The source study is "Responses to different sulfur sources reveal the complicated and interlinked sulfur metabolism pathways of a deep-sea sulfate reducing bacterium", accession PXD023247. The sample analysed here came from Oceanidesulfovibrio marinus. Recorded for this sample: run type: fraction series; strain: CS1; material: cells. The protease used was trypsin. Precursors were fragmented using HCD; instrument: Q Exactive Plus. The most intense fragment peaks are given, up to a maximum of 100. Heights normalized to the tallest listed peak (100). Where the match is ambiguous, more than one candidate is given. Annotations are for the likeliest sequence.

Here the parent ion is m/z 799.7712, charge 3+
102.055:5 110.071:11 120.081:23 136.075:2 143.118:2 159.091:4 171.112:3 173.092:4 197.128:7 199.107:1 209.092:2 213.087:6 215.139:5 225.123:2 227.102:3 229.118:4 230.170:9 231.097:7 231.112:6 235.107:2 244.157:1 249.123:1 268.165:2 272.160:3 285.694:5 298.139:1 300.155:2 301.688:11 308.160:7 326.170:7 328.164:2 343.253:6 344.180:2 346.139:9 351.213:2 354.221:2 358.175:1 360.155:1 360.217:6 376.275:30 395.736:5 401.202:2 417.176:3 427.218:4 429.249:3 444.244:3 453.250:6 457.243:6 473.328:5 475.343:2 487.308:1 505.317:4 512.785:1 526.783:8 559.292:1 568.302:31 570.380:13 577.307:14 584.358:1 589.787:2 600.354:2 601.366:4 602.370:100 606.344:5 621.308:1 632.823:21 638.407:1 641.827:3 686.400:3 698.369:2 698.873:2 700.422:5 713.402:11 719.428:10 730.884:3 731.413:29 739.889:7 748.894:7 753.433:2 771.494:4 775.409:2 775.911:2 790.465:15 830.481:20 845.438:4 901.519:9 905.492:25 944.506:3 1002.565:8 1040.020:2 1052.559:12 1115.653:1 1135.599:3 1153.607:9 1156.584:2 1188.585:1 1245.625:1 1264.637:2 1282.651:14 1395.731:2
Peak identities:
102.055: immonium E
120.081: immonium F
143.118: internal-AV-28
171.112: internal-AV
173.092: internal-TA
197.128: internal-TL-18
199.107: internal-EP-28
209.092: internal-EP-18
213.087: internal-TE-18
215.139: internal-TL
227.102: internal-EP
229.118: internal-VE
230.170: cleaved tag
231.097: internal-TE
231.112: internal-FT-18
244.157: y2-18(2+)
249.123: internal-FT
272.160: internal-TAV
300.155: internal-LAD
301.688: y3(2+)
308.160: internal-VEP-18
326.170: internal-VEP
344.180: internal-TEI
376.275: y1
401.202: internal-TLAD
487.308: y2-18
505.317: y2
584.358: y3-18
602.370: y3
606.344: b3
713.402: y4-18
719.428: b4
731.413: y4
790.465: b5
830.481: y5
901.519: y6
905.492: b6
1002.565: y7
1052.559: b7
1115.653: y8
1135.599: b8-18
1153.607: b8
1264.637: b9-18
1282.651: b9
1395.731: b10
Best match: [TMT6plex]-FQTLADFTEITAVEPEK[TMT6plex]
ID confidence: 0.99
PTMs: a TMT 6/10/11-plex tag on the N-terminus and a TMT 6/10/11-plex tag on K17
Chemical formula: C104[13C]8H175N21[15N]2O34
Mass error: +1.5 ppm
Matched intensity: 64%
Bond coverage: 14 of 16
Organism: Oceanidesulfovibrio marinus
Order not fixed by the main ion series: F1-T3